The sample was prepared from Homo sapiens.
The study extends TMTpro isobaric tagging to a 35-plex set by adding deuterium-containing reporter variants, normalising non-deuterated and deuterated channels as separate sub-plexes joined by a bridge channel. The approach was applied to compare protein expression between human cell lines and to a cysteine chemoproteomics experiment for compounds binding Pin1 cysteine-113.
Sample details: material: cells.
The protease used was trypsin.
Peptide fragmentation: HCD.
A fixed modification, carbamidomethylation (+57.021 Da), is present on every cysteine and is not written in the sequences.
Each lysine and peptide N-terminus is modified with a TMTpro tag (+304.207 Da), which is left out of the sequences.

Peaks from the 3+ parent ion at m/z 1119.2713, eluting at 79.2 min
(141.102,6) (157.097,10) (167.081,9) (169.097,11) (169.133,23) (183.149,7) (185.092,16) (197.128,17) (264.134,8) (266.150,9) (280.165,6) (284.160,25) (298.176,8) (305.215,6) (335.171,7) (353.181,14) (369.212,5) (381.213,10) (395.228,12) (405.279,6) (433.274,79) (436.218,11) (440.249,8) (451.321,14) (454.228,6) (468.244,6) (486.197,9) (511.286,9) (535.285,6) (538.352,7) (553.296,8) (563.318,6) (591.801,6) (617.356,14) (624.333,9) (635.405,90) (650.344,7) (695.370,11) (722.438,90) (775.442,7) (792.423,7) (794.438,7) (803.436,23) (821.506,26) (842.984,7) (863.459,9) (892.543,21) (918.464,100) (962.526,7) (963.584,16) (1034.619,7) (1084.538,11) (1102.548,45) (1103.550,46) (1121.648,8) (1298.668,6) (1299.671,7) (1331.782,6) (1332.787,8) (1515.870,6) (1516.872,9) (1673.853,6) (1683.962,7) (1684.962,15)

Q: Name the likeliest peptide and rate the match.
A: QPSWDPSPVSSTVPAPSPLSAAAVSPSK 0.99

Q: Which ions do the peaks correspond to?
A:
- y1 +K, 451.32
- y2 +S, 538.35
- y3 +P, 635.41
- y4 +S, 722.44
- y5 +V, 821.51
- y6 +A, 892.54
- y7 +A, 963.58
- y8 +A, 1034.62
- y9 +S, 1121.65
- y11 +PL, 1331.78
- y13 +PS, 1515.87
- y15 +PA, 1683.96
- b1 +Q, 433.27
- b3 +PS, 617.36
- b4 +W, 803.44
- b5 +D, 918.46
- b7 +PS, 1102.55
- b9 +PV, 1298.67
- b7-H2O, 1084.54
- a1, 405.28
- a4, 775.44
- int. PA-CO, 141.10
- int. PS-CO, 157.10
- int. PS-H2O, 167.08
- int. PA, 169.10
- int. PV-CO, 169.13
- int. PS, 185.09
- int. PV, 197.13
- int. PAP, 266.15
- int. TVP-H2O, 280.17
- int. SPV, 284.16
- int. TVP, 298.18
- int. PAPS, 353.18
- int. TVPA, 369.21
- int. PSPV, 381.21
- int. PSPL, 395.23
- int. PLSAA, 440.25
- int. PSPVS, 468.24
- int. PSWD, 486.20
- int. PLSAAA, 511.29
- int. PSPLSA, 553.30
- int. PAPSPL, 563.32
- whole tag, 305.22
- b7 isotope, 1103.55
- b9 isotope, 1299.67
- y11 isotope, 1332.79
- y13 isotope, 1516.87
- y15 isotope, 1684.96